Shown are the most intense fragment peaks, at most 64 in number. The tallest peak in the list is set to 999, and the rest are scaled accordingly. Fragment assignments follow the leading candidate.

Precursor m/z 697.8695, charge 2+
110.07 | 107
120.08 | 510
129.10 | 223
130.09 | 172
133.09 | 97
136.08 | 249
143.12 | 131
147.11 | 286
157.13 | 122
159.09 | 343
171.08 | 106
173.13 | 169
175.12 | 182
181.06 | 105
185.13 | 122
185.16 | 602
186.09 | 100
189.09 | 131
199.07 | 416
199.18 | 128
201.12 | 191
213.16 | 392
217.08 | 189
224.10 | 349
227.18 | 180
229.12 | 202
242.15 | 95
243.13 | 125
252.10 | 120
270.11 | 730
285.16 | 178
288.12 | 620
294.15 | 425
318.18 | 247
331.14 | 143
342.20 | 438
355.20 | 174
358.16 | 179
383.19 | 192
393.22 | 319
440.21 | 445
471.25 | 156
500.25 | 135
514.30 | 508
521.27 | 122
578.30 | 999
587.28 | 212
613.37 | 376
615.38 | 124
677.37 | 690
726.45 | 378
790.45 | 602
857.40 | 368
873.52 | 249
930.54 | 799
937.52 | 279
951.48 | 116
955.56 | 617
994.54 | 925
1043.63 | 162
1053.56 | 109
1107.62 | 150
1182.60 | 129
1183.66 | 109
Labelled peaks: y5 (578.30) | y9 (994.54) | y9-CH4SO (930.54) | b3-H2O (270.11) | y6 (677.37) | b3 (288.12) | LV-CO internal (185.16) | y7 (790.45) | imm. F (120.08) | y5-CH4SO (514.30) | b5-H2O (440.21) | y2 (294.15) | b2-H2O (199.07) | LV internal (213.16) | y7-CH4SO (726.45) | y6-CH4SO (613.37) | y3 (393.22) | y1 (147.11) | y8 (937.52) | y8-CH4SO (873.52) | LGF internal (318.18) | y1-H2O (129.10) | b6-H2O (587.28) | b4-H2O (383.19) | b2 (217.08) | VGQ internal (285.16) | y1-NH3 (130.09) | y10-CH4SO (1043.63) | y10 (1107.62) | a2 (189.09) | AL-CO internal (157.13) | y4 (521.27) | AL internal (185.13) | GQ internal (186.09) | ALG internal (242.15)
Ranked matches:
- ESALGFLVGQVM(+15.99)K (near certain)
Calculated mass: 1393.7275 Da | Bond coverage: 11 of 12 | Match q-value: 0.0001 | Source protein: Aspartyl/glutamyl-tRNA(Asn/Gln) amidotransferase subunit B (gatB, A0A857DJY0) | Residues: 450-462 | Protein's organism: Dehalobacter restrictus | Residues whose order the peaks leave open: E1-S2

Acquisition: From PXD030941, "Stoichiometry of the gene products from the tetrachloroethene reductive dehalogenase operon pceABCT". Sample from Dehalobacter restrictus. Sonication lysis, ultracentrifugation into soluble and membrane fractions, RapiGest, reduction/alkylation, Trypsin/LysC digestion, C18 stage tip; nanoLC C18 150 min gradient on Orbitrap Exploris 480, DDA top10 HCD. The proteins were cleaved with trypsin. Acquisition: HCD on Orbitrap Exploris 480.